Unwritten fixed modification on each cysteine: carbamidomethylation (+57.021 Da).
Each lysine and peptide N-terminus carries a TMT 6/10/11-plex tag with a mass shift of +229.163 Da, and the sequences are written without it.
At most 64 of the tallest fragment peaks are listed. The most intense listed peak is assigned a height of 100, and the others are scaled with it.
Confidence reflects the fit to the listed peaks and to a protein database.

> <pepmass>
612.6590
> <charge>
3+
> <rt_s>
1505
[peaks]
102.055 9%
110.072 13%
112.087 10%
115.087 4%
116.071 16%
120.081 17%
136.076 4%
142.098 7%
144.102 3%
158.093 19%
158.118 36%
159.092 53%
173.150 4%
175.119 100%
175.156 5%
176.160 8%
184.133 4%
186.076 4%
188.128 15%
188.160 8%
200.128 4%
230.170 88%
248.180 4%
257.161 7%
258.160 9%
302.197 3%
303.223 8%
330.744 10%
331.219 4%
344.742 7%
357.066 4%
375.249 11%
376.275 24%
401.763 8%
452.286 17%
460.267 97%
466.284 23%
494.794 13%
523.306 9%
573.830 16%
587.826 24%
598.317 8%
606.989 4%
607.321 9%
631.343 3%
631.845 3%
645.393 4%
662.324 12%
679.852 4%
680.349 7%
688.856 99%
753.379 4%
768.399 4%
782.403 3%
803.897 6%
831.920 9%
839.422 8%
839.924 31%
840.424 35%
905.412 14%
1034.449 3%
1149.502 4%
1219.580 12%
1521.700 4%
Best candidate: TKNEGGESDWVR (99%)
Calculated monoisotopic mass: 1834.9579 Da
Bond coverage: 10 of 11
Peptide ends: one end was not made by the enzyme
Order taken from the database: W10-V11
Identified fragments: 175.119: y1, 460.267: y3, 662.324: y5, 905.412: y8, 1034.449: y9, 753.379: y11^2, 331.219: b1, 344.742: b2^2, 401.763: b3^2, 466.284: b4^2, 494.794: b5^2, 523.306: b6^2, 587.826: b7^2, 631.343: b8^2, 688.856: b9^2, 158.093: y1-17, 257.161: y2-17, 679.852: b9-18^2, 680.349: b9-17^2, 303.223: a1, 606.989: prec-17^3, 102.055: imm. E, 112.087: imm. R-17, 159.092: imm. W, 230.170: intact tag, 607.321: prec-17^3 iso1, 631.845: b8^2 iso1

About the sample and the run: This one is from Mus musculus. The sample: strain: C57BL/6 background; material: tibialis anterior muscle; health: mixed: healthy and Duchenne muscular dystrophy models; multiplexed genotypes: wild type, mdx, mdx52 (3 mice each); fraction: IEF fraction 63. For digestion, trypsin was used. Measured on Q Exactive (HCD).